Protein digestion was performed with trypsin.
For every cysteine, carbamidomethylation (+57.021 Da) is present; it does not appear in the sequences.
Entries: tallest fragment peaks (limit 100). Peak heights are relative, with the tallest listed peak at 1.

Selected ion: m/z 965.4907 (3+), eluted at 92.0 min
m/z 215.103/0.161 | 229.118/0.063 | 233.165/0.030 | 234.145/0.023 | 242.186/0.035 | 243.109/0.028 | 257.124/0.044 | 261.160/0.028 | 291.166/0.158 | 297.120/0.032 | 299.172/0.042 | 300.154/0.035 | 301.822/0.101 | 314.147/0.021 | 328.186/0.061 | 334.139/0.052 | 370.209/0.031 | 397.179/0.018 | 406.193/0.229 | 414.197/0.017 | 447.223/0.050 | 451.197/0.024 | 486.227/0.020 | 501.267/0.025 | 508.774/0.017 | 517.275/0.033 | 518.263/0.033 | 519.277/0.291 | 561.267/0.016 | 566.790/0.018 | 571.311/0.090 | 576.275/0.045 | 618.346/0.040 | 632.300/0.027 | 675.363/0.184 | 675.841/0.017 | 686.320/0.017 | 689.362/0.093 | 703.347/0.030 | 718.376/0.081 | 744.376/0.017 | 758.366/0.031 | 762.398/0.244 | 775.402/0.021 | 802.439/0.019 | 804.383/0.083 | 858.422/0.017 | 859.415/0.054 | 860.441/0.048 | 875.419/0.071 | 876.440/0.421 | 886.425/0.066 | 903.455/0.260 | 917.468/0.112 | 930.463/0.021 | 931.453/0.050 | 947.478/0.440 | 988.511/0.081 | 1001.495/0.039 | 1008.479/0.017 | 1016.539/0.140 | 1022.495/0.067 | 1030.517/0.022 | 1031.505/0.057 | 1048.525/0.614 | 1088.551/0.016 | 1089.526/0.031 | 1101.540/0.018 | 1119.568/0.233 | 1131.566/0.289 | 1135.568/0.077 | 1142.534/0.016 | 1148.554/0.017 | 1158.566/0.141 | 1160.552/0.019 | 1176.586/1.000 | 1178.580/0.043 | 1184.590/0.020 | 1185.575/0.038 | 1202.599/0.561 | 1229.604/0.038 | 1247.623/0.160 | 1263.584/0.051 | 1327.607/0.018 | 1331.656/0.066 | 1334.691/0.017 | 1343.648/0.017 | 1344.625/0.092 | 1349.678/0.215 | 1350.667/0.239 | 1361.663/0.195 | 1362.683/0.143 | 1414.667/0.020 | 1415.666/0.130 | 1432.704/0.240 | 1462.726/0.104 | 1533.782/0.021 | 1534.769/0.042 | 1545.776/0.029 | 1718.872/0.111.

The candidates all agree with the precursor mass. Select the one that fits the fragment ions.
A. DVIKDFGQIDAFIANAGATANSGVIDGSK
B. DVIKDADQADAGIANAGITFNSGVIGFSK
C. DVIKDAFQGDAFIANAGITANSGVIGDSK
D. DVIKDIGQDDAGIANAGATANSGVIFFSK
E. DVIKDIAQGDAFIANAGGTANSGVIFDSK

DVIKDFGQIDAFIANAGATANSGVIDGSK, labeled A. How many b and y ions does each candidate match? 29 for A, 5 for B, 15 for C, 4 for D and 5 for E.

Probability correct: 99%
Peak assignments: 215.103 is b2; 229.118 is internal ID; 233.165 is internal FI-28; 234.145 is y2; 242.186 is internal IK; 243.109 is internal NAG; 257.124 is internal ANA; 261.160 is internal FI; 291.166 is y3; 299.172 is internal GQI; 300.154 is internal IDA; 314.147 is internal ANAG; 328.186 is b3; 334.139 is internal DAF; 370.209 is internal IANA; 406.193 is y4; 414.197 is internal GQID; 447.223 is internal IDAF; 501.267 is y5-18; 508.774 is b9^2; 519.277 is y5; 571.311 is b5; 618.346 is y6; 675.363 is y7; 718.376 is b6; 758.366 is b7-17; 762.398 is y8; 775.402 is b7; 858.422 is y9-18; 859.415 is y9-17; 876.440 is y9; 886.425 is b8-17; 903.455 is b8; 931.453 is y20-17^2; 947.478 is y10; 1001.495 is b20-17^2; 1016.539 is b9; 1030.517 is y11-18; 1031.505 is y11-17; 1048.525 is y11; 1119.568 is y12; 1131.566 is b10; 1158.566 is y13-18; 1176.586 is y13; 1184.590 is b11-18; 1185.575 is b11-17; 1202.599 is b11; 1229.604 is y14-18; 1247.623 is y14; 1331.656 is b12-18; 1343.648 is y15-18; 1344.625 is y15-17; 1349.678 is b12; 1361.663 is y15; 1415.666 is y16-17; 1432.704 is y16; 1533.782 is b14; 1545.776 is y17; 1718.872 is b16